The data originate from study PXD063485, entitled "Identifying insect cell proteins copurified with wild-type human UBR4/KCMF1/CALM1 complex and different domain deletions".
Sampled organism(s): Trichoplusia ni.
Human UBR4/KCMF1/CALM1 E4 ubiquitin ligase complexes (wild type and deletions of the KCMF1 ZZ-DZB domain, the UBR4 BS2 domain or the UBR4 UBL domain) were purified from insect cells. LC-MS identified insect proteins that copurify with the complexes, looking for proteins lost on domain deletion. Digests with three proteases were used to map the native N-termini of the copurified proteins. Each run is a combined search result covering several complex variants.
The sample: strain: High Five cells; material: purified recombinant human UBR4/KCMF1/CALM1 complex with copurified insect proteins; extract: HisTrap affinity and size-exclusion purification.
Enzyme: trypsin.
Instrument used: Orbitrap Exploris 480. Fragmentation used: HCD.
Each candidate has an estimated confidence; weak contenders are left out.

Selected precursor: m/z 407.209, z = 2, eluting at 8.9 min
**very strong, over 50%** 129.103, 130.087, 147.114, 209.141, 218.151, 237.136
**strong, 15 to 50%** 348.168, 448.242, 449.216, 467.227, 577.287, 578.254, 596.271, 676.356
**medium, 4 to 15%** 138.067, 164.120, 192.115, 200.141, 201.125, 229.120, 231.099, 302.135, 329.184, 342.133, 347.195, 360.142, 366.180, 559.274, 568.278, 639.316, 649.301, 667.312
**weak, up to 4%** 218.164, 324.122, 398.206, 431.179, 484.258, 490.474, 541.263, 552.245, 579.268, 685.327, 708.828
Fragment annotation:
y1 147.114
y2 218.151
y3 347.195
y4 448.242
y5 577.287
y6 676.356
b2 237.136
b3 366.180
b4 467.227
b5 596.271
b6 667.312
y1-H2O 129.103
y1-NH3 130.087
y2-H2O 200.141
y2-NH3 201.125
y3-H2O 329.184
y5-H2O 559.274
b3-H2O 348.168
b4-H2O 449.216
b6-H2O 649.301
a2 209.141
a5 568.278
a6 639.316
p-H2O^2 398.206
int. VE 229.120
int. ET 231.099
int. TEA 302.135
int. ETE-H2O 342.133
int. ETE 360.142
int. ETEA 431.179
Ranking:
  HVETEAK (prob. 99%)
Modified residues: none | Chemical formula: C34H56N10O13 | Cleavages seen: 6 of 6 | Measured neutral mass: 812.403 Da